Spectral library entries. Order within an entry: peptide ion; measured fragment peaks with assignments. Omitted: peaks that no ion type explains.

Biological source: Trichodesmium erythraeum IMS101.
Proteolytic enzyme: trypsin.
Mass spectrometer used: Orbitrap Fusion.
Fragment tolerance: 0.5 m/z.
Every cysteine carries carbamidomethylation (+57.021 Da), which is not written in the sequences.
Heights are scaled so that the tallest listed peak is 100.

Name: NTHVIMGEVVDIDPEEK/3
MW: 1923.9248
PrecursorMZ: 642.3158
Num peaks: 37
147.01 4 y1
199.14 5 b2-17
258.12 9 y2-18
276.16 20 y2
335.17 6 b3-18
353.18 21 b3
354.18 4 b3+i
387.21 5 y3-18
405.16 5 y3
424.22 6 a4
435.24 4 b4-17
452.21 40 b4
453.25 9 b4+i
484.27 7 y4-18
502.22 100 y4
503.24 22 y4+i
537.29 3 a5
565.27 36 b5
566.24 11 b5+i
617.31 19 y5
618.22 6 y5+i
696.29 18 b6
697.33 6 b6+i
730.36 20 y6
731.36 7 y6+i
753.38 17 b7
754.33 6 b7+i
845.37 65 y7
846.36 22 y7+i
864.39 3 b8-18
865.36 4 b8-17
882.37 63 b8
883.41 25 b8+i
944.38 20 y8
945.40 12 y8+i
981.42 17 b9
982.47 7 b9+i
Posterior probability: 0.99